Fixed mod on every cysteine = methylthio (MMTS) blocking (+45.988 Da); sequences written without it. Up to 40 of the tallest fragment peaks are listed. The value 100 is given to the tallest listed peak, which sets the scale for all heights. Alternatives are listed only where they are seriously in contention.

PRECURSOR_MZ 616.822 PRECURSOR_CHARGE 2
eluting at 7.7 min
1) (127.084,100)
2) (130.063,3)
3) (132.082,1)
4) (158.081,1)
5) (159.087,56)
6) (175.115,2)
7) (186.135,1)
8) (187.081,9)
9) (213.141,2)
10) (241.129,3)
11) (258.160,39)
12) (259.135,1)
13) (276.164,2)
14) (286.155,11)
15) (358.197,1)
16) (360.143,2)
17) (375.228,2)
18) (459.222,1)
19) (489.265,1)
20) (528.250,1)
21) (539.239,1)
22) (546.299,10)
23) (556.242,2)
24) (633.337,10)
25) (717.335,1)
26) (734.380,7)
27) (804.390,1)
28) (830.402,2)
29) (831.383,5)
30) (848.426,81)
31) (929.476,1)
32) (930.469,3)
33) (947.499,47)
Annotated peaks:
| m/z | ion |
|---|---|
| 175.115 | y1 |
| 258.160 | a2 |
| 259.135 | y2-NH3 |
| 276.164 | y2 |
| 286.155 | b2 |
| 358.197 | y3-NH3 |
| 375.228 | y3 |
| 489.265 | y4 |
| 546.299 | y5 |
| 633.337 | y6 |
| 717.335 | y7-NH3 |
| 734.380 | y7 |
| 830.402 | y8-H2O |
| 831.383 | y8-NH3 |
| 848.426 | y8 |
| 929.476 | y9-H2O |
| 930.469 | y9-NH3 |
| 947.499 | y9 |
Match: VWVNTSGNVTR
Confidence in the match: firm, 99%
Elemental formula: C53H85N17O17
Calculated mass: 1231.6309 Da
Bond coverage: 9 of 10
From protein: Proteinase inhibitor I13, potato inhibitor I (COLO4_12161, A0A1R3K1Z5)
Protein positions: 57-67
Taxon: Corchorus olitorius

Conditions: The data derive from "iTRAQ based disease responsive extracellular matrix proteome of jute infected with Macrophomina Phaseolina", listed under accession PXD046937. The sample material stems from Corchorus olitorius. Proteins were cut into peptides with trypsin. Instrument for these spectra: TripleTOF 6600.